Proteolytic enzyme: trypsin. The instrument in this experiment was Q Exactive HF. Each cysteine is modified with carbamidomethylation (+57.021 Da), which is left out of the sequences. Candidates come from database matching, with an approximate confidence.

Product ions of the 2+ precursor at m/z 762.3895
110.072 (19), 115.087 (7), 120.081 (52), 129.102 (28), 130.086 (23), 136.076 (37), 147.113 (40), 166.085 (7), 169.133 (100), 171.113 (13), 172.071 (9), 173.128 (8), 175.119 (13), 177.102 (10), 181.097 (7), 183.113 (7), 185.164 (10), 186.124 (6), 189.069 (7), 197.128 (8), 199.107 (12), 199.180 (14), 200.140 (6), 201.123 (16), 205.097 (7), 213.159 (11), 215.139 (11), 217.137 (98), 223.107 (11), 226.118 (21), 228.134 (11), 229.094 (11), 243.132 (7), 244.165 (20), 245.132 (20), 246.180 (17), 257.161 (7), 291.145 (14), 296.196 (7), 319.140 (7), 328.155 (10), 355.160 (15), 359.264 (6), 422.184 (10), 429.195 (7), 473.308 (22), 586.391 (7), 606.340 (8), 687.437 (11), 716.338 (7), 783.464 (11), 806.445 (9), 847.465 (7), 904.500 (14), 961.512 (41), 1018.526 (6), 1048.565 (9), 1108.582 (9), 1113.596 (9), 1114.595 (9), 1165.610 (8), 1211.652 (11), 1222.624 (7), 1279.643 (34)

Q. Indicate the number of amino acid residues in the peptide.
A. 15 residues in total.

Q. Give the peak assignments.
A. 147.113 [y1+], 246.180 [y2+], 359.264 [y3+], 473.308 [y4+], 586.391 [y5+], 687.437 [y6+], 847.465 [y7+], 961.512 [y9+], 1108.582 [y10+], 1165.610 [y11+], 1222.624 [y12+], 1279.643 [y13+], 245.132 [b2+], 129.102 [y1-H2O+], 130.086 [y1-NH3+], 217.137 [a2+], 172.071 [int. GGG], 177.102 [int. GF-CO], 185.164 [int. LV-CO], 189.069 [int. MG], 197.128 [int. TI-H2O], 200.140 [int. IN-CO], 205.097 [int. GF], 213.159 [int. LV], 215.139 [int. TI], 228.134 [int. IN], 319.140 [int. GGGF], 120.081 [imm F]

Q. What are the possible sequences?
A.
* IMGGGFGGCTINLVK (prob. 0.99)

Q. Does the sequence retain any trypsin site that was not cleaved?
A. It has none.

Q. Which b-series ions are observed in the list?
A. b2.

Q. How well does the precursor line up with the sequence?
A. The theoretical value, m/z 762.3891, yields a relative error of +0.6 ppm.